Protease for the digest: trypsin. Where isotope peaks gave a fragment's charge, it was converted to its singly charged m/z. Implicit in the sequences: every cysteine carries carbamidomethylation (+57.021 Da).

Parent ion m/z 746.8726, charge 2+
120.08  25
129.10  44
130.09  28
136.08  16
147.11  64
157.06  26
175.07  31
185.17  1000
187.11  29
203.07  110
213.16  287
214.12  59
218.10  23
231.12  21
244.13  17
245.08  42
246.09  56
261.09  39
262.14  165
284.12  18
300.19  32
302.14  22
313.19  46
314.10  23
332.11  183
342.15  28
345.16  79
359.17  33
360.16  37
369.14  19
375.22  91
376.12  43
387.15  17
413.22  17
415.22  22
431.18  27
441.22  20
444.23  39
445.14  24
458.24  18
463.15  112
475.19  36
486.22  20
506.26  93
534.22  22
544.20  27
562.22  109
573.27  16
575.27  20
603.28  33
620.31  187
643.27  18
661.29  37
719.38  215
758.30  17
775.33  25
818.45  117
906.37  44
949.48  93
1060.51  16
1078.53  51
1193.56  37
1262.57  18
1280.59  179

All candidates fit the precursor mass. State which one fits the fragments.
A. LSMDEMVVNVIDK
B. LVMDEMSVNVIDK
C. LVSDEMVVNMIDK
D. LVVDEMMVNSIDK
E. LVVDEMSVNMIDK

C - LVSDEMVVNMIDK.

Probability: 0.99
Peak labels: y1-H2O at 129.10; y1-NH3 at 130.09; y1 at 147.11; int SD-CO at 175.07; a2 at 185.17; int VS at 187.11; int SD at 203.07; b2 at 213.16; int VN at 214.12; int NM-CO at 218.10; int MV at 231.12; y2-H2O at 244.13; int DE at 245.08; int NM at 246.09; int EM at 261.09; y2 at 262.14; int VSD-H2O at 284.12; b3 at 300.19; int VSD at 302.14; int VVN at 313.19; int SDE-H2O at 314.10; int SDE at 332.11; int EMV-H2O at 342.15; int VNM at 345.16; int NMI at 359.17; int EMV at 360.16; y3 at 375.22; int DEM at 376.12; b4 at 415.22; int VSDE at 431.18; int MVVN at 444.23; int VNMI at 458.24; int SDEM at 463.15; int DEMV at 475.19; y4 at 506.26; y5-NH3 at 603.28; y5 at 620.31; y6 at 719.38; y7 at 818.45; y8 at 949.48; y9-H2O at 1060.51; y9 at 1078.53; y10 at 1193.56; y11-H2O at 1262.57; y11 at 1280.59